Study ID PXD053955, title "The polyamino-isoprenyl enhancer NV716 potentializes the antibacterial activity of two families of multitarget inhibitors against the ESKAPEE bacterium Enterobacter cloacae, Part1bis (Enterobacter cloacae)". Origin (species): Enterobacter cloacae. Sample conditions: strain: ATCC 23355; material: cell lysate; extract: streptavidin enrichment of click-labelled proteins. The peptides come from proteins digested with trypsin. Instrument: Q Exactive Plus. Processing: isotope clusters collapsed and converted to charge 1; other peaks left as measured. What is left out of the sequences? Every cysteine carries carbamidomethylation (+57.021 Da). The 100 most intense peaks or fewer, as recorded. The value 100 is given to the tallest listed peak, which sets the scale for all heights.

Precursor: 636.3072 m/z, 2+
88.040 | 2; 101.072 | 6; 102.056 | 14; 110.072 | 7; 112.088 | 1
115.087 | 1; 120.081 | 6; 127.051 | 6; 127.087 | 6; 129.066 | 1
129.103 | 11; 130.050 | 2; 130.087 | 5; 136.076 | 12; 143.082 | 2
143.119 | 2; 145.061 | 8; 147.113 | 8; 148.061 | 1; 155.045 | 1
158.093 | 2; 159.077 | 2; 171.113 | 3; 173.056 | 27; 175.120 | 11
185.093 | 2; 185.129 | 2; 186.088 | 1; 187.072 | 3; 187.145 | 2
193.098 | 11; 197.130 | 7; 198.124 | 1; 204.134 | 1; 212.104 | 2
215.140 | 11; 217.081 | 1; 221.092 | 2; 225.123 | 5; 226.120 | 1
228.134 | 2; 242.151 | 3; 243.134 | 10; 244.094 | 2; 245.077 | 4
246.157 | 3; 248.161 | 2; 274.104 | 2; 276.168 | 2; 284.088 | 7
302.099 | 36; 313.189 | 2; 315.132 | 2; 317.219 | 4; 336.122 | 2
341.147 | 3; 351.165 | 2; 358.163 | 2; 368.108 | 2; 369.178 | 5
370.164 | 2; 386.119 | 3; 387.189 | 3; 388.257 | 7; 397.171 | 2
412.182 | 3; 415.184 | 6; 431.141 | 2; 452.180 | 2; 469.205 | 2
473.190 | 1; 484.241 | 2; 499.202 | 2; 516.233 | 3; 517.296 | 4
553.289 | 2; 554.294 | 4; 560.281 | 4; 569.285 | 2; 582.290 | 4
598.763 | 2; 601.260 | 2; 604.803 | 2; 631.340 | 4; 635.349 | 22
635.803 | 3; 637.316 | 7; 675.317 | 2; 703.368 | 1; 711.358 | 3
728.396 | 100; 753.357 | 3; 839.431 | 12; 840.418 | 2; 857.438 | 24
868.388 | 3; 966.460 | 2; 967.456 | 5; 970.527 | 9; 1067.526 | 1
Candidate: GDELEPNEAGLK
Assignment confidence: almost certain
Other candidates: -
Precursor mass error: -3.4 ppm; Bond coverage: 9 of 11; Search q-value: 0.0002; Measured neutral mass: 1270.600 Da; Order not fixed by the main ion series: G1-D2, G10-L11
Peak labels: D immonium at 88.040, int AG-28 at 101.072, E immonium at 102.056, int AG at 129.066, y1-18 at 129.103, y1-17 at 130.087, int GL-28 at 143.119, a2 at 145.061, y1 at 147.113, b2-18 at 155.045, int GL at 171.113, b2 at 173.056, int PN at 212.104, int EL-28 at 215.140, int DE-28 at 217.081, int EL-18 at 225.123, int AGL at 242.151, int EL at 243.134, int NE at 244.094, int DE at 245.077, a3 at 274.104, b3-18 at 284.088, b3 at 302.099, int NEA at 315.132, y3 at 317.219, int EPN at 341.147, int DEL at 358.163, a4 at 387.189, y4 at 388.257, b4-18 at 397.171, int PNEA at 412.182, b4 at 415.184, int PNEAG at 469.205, y5 at 517.296, int PNEAGL at 582.290, y6 at 631.340, y7 at 728.396, y8-18 at 839.431, y8-17 at 840.418, y8 at 857.438, y9 at 970.527